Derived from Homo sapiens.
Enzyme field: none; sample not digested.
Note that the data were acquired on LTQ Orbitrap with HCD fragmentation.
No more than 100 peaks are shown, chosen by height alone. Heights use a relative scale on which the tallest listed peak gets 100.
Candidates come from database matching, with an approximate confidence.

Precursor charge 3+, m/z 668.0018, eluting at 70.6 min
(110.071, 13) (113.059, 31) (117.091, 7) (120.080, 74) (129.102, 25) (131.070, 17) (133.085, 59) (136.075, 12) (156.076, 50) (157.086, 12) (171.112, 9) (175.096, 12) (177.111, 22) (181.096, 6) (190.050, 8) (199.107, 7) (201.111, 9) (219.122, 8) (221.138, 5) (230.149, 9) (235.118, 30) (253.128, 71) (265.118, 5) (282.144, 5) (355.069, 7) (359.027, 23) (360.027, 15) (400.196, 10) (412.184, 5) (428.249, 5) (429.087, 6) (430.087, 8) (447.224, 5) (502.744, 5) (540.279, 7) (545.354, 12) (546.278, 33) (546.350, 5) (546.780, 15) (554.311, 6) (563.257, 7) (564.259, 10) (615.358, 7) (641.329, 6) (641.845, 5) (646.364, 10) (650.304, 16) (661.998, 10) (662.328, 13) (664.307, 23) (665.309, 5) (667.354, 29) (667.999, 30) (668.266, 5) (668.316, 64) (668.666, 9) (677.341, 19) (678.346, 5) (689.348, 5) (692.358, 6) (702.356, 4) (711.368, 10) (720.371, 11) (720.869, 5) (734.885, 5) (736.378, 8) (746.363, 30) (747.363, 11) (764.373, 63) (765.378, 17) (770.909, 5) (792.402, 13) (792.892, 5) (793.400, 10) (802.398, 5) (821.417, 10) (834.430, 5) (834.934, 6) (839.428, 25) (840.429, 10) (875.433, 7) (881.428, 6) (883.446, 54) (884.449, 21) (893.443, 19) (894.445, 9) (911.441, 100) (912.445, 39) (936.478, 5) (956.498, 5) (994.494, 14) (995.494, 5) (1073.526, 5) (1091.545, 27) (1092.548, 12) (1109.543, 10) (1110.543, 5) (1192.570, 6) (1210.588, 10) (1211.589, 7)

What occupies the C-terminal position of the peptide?
The residue is histidine (H).

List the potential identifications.
ERMFLSFPTTKTYFPH (99%)

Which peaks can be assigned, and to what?
b7 at 911.44; Imm-F at 120.08; y2 at 253.13; b6 at 764.37; a7 at 883.45; y1 at 156.08; b7 13C at 912.45; y9^2 at 546.28; prec^3 at 668.00; b6-H2O at 746.36; y2-H2O at 235.12; y9 at 1091.55; y5 at 664.31; a7 13C at 884.45; y7 at 893.44; b5 at 677.34; b6 13C at 765.38; y9^2 13C at 546.78; y8 at 994.49; Imm-H at 110.07; y6 at 792.40; prec-NH3^3 at 662.33; Imm-Y at 136.08; y9 13C at 1092.55; b12^2 at 720.37; b6-H2O 13C at 747.36; y3 at 400.20; b9 at 1109.54; b10 at 1210.59; b12-H2O^2 at 711.37; b4 at 564.26; b13-H2O^2 13C at 793.40; prec-H2O^3 at 662.00; internal-TK at 230.15; internal-PT-CO at 171.11; y7 13C at 894.45; a6 at 736.38; internal-KTYF at 540.28; y4 at 563.26; b14^2 at 875.43; b10 13C at 1211.59; internal-PT at 199.11; internal-PT-H2O at 181.10; internal-PTTKTY at 692.36; b10-H2O at 1192.57; internal-PTTK at 428.25; b13-H2O^2 at 792.89; internal-TYF at 412.18; b5 13C at 678.35; b9 13C at 1110.54; b12^2 13C at 720.87; y8 13C at 995.49; y7^2 at 447.22; internal-TY at 265.12; y5 13C at 665.31

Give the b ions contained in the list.
b4, b5, b6, b7, b9, b10, b12 and b14.

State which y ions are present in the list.
y1, y2, y3, y4, y5, y6, y7, y8 and y9.